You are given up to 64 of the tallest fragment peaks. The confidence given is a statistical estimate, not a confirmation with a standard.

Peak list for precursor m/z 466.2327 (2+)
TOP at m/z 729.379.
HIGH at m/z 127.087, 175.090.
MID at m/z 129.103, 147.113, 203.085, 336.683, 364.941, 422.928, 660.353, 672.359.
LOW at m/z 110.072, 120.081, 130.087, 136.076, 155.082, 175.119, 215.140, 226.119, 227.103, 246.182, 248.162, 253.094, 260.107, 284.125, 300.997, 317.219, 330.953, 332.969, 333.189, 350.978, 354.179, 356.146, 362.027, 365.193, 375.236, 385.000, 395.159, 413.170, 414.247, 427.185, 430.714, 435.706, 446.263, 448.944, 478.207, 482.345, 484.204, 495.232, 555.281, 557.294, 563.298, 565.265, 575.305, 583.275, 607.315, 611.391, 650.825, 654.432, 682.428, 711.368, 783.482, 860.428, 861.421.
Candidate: AMGPEEAVK (secure, 99%)
Elemental formula: C39H66N10O14S; Calculated monoisotopic mass: 930.4481 Da; Mass error: +3.0 ppm; Bond coverage: 8 of 8; Taxon: Homo sapiens; Residues whose order the peaks leave open: none
Peak identities: 127.09 [int(GP-CO)]; 129.10 [y1-H2O]; 130.09 [y1-NH3]; 147.11 [y1]; 155.08 [int(GP)]; 175.09 [a2]; 203.09 [b2]; 227.10 [int(PE)]; 246.18 [y2]; 260.11 [b3]; 284.13 [int(GPE)]; 317.22 [y3]; 336.68 [y6++]; 356.15 [int(PEE)]; 365.19 [y7++]; 413.17 [int(GPEE)]; 427.19 [int(PEEA)]; 430.71 [y8++]; 446.26 [y4]; 557.29 [y5-H2O]; 575.31 [y5]; 672.36 [y6]; 711.37 [y7-H2O]; 729.38 [y7]; 860.43 [y8]

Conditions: The sample was sourced from Homo sapiens. Fragment ions were generated by HCD.